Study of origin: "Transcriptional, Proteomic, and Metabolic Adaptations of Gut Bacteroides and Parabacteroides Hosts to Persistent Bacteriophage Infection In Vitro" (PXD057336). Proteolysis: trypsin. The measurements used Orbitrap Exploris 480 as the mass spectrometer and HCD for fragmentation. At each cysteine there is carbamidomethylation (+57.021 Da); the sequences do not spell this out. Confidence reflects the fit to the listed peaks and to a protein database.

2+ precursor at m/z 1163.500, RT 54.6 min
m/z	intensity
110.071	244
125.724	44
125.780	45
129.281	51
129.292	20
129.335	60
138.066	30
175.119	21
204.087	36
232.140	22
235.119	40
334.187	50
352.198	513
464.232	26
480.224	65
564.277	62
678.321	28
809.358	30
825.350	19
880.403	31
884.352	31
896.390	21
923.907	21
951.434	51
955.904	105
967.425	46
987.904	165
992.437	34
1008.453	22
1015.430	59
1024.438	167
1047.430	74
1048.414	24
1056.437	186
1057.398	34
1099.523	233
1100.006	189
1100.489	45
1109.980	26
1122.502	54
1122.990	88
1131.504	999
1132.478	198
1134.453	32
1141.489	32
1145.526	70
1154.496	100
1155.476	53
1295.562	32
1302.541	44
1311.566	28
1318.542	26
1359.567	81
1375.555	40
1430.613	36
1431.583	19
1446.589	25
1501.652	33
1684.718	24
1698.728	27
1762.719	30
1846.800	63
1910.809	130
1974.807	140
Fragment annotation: 175.12 y1+ +R | 232.14 y2+ +G | 480.22 y4+ +TM[+15.9949] | 884.35 y8+ | 1047.43 y9+ +Y | 1134.45 y10+ +S | 1302.54 y12+ +PA | 1359.57 y13+ +G | 1430.61 y14+ +A | 1501.65 y15+ +A | 1762.72 y17+ +NM[+15.9949] | 1974.81 y19+ +PD | 987.90 y19++ | 1056.44 y20++ +H | 352.20 b3+ +TLH | 564.28 b5+ +PD | 678.32 b6+ +N | 825.35 b7+ +M[+15.9949] | 896.39 b8+ +A | 967.43 b9+ +A | 1024.44 b10+ +G | 1846.80 b18+ | 923.91 b18++ | 1141.49 y11-CH4SO+ | 1295.56 y13-CH4SO+ | 1698.73 y17-CH4SO+ | 1910.81 y19-CH4SO+ | 955.90 y19-CH4SO++ | 334.19 b3-H2O+ | 1131.50 precursor-CH4SO++ | 1154.50 precursor-H2O++ | 235.12 int(HP) | 110.07 imm(H)
Candidate peptides: {"TLHPDNM[+15.9949]AAGPASYGMTDTM[+15.9949]GR": "85%", "TLHPDNM[+15.9949]AAGPASYGM[+15.9949]TDTMGR": "10%"}
The peaks do not settle the modification site.
PTMs: oxidation on M7 and oxidation on M20 | Chemical formula: C94H148N28O35S3 | Matched intensity: 68% | Cleavages seen: 14 of 21 | Observed mass: 2324.985 Da | Stretches of unproven order: T1-L2, P4-D5, P11-A12, G15-D18, T19-M20